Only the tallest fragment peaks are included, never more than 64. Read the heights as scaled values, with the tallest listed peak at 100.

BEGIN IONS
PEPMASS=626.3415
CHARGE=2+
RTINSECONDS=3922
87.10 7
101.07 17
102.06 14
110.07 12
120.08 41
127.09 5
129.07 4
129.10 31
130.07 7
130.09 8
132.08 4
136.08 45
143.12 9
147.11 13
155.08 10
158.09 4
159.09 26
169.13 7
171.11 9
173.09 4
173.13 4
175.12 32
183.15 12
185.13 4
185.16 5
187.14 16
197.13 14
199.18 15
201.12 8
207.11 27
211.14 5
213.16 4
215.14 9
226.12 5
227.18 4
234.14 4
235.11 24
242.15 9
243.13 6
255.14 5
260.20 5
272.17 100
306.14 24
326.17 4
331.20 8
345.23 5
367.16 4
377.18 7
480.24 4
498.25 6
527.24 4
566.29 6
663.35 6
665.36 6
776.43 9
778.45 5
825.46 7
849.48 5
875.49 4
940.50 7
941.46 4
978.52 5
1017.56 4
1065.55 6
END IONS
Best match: AYAAVLYIDPR
Chance of being right: 99%
Alternative assignments: none
Chemical formula: C59H90N14O16; Precursor mass error: +2.0 ppm; From protein: ATPase MORC2 (MORC2, Q9Y6X9); Measured neutral mass: 1250.668 Da; Order not shown by the fragments: A1-Y2, Y7-D9
Fragment ions: 175.12 y1 +R, 272.17 y2 +P, 663.35 y5 +YID, 776.43 y6 +L, 235.11 b2 +AY, 306.14 b3 +A, 377.18 b4 +A, 158.09 y1-NH3, 255.14 y2-NH3, 207.11 a2, 242.15 int. AAV, 326.17 int. IDP, 136.08 immonium Y

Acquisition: Taxon: Homo sapiens. Sample conditions: strain: SW1710; material: cultured cells; genotype: HDAC5 overexpression (lentiviral); health: urothelial carcinoma; medium: DMEM GlutaMAX with 10% fetal calf serum. The digesting enzyme was trypsin. Acquired on Q Exactive with HCD.